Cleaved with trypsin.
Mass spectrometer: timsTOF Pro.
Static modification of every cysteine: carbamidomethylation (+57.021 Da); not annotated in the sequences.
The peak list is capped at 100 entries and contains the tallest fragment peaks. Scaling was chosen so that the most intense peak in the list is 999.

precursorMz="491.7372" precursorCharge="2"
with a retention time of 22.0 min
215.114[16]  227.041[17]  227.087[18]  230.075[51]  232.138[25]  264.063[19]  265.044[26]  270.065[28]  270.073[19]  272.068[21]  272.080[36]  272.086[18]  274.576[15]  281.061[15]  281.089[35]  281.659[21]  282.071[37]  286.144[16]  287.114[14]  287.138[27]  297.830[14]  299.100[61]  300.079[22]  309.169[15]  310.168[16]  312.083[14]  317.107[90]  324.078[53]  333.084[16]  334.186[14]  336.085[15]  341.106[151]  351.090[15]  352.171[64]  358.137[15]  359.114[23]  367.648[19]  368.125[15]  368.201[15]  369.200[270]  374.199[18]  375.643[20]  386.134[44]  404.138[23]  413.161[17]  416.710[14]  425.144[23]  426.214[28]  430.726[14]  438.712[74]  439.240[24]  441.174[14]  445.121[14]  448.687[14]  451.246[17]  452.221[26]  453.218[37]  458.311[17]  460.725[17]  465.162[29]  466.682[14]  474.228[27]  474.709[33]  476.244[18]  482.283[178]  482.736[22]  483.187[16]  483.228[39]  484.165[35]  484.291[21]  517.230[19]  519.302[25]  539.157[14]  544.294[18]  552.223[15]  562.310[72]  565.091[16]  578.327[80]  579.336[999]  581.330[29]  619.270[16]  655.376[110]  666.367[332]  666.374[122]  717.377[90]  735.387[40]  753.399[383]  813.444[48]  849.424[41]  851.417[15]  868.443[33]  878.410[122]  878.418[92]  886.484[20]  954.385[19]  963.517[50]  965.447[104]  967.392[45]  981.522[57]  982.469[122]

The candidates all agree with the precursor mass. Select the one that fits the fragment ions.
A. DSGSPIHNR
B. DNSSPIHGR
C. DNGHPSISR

Which one? B, DNSSPIHGR. Count the b and y ions that match: 1 for A, 9 for B and 2 for C.

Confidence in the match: 99%
Peaks accounted for: y2 = 232.14 | y3 = 369.20 | y4 = 482.28 | y5 = 579.34 | y6 = 666.37 | y7 = 753.40 | b2 = 230.08 | b3 = 317.11 | b4 = 404.14 | y2-NH3 = 215.11 | y3-NH3 = 352.17 | y5-NH3 = 562.31 | y5-NH3^2+ = 281.66 | y7-H2O = 735.39 | y7-H2O^2+ = 368.20 | y8-H2O = 849.42 | b3-H2O = 299.10 | b3-NH3 = 300.08 | b4-H2O = 386.13 | b5-H2O = 483.19 | b5-NH3 = 484.17 | precursor-H2O^2+ = 482.74 | precursor-NH3^2+ = 483.23 | precursor = 982.47